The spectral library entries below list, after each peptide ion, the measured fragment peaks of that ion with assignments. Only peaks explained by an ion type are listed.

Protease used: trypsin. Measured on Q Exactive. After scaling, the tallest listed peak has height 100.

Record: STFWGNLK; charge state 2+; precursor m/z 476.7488
74.061 5% "immonium T" / 84.082 13% "immonium K-NH3" / 86.097 44% "immonium L/I" / 120.081 100% "immonium F" / 129.103 19% "y1-H2O" / 130.087 6% "y1-NH3" /
147.113 14% "y1" / 159.092 16% "immonium W" / 161.092 29% "a2" / 172.072 5% "internal GN" / 189.087 15% "b2" / 260.197 9% "y2" /
285.157 4% "internal GNL" / 306.160 11% "internal FW-CO" / 318.145 6% "b3-H2O" / 334.155 10% "internal FW" / 358.151 19% "internal WGN" / 374.242 8% "y3" /
414.236 4% "y4-NH3" / 431.262 52% "y4" / 471.236 4% "internal WGNL" / 505.221 5% "internal FWGN" / 617.342 65% "y5" / 764.411 35% "y6"
Confidence: almost certain

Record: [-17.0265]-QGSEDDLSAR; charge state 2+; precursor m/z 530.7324
84.045 11% "a1" / 86.097 100% "immonium L/I" / 101.072 9% "immonium Q" / 102.056 11% "immonium E" / 175.119 23% "y1" / 333.189 33% "y3" /
367.125 11% "b4-H2O" / 446.273 23% "y4" / 561.301 27% "y5" / 676.326 29% "y6" / 787.360 10% "y7-H2O"
Confidence: almost certain

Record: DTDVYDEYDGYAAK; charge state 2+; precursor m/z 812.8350
129.102 20% "y1-H2O" / 130.086 9% "y1-NH3" / 136.075 53% "immonium Y" / 147.112 15% "y1" / 187.107 31% "internal DV-CO" / 189.086 25% "a2" /
199.071 100% "b2-H2O" / 215.102 5% "internal DV" / 217.081 28% "b2" / 218.150 18% "y2" / 245.076 11% "internal DE" / 251.103 5% "internal YD-CO" /
279.097 28% "internal YD" / 289.186 24% "y3" / 292.128 5% "internal GYA" / 314.097 86% "b3-H2O" / 332.108 88% "b3" / 336.117 16% "internal YDG" /
390.126 4% "internal YDE-H2O" / 403.181 9% "a4" / 407.156 4% "internal DGYA" / 408.140 16% "internal YDE" / 431.175 8% "b4" / 509.270 39% "y5" /
624.300 8% "y6" / 787.360 10% "y7" / 916.405 6% "y8" / 1194.488 36% "y10"
Confidence: almost certain